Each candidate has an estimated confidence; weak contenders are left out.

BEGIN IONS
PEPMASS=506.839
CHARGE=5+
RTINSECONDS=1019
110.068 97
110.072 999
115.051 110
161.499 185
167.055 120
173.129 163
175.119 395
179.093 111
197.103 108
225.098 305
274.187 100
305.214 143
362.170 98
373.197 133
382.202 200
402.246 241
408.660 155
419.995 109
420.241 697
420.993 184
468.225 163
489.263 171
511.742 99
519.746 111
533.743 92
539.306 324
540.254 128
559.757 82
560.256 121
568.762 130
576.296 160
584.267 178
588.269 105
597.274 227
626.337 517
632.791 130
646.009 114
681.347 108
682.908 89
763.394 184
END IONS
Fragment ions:
175.119	y1
274.187	y2
402.246	y3
539.306	y4
626.337	y5
763.394	y6
382.202	y6^2+
468.225	y8^2+
511.742	y9^2+
540.254	y10^2+
568.762	y11^2+
597.274	y12^2+
632.791	y13^2+
420.241	b1
533.743	b7^2+
584.267	b8^2+
373.197	y6-H2O^2+
559.757	y11-H2O^2+
588.269	y12-H2O^2+
489.263	b2-H2O
576.296	b3-H2O
115.051	int(GG)
197.103	int(SH-CO)
225.098	int(SH)
110.072	immonium H
305.214	intact tag
ID: [+304.2071]-DSSTM[+15.9949]SHTVAGGGSGDHSHQVR
Confidence: very strong, 99%
Chemical formula: C94[13C]7H161N33[15N]2O39S
Intensity explained: 78%
Bonds covered: 15 of 21
Protein: Protein kinase C iota type (PRKCI, P41743)
Protein positions: 6-27
Order not shown by the fragments: S2-H7, G15-D16

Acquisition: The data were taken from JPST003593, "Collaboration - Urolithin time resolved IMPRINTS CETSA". Sample origin: Homo sapiens. Time-resolved IMPRINTS-CETSA was used to profile changes in protein thermal stability and abundance in HEK293 cells treated with urolithin. Cells from three biological replicates treated with DMSO or urolithin for 30 min, 2 h, 6 h and 12 h were heated and multiplexed with TMT16 labels, and each multiplex was fractionated before LC-MS. Conditions of this sample: strain: HEK293; material: cells; fraction: 2. Protein digestion was performed with trypsin. Peptides were fragmented with HCD and the spectra were recorded on Q Exactive.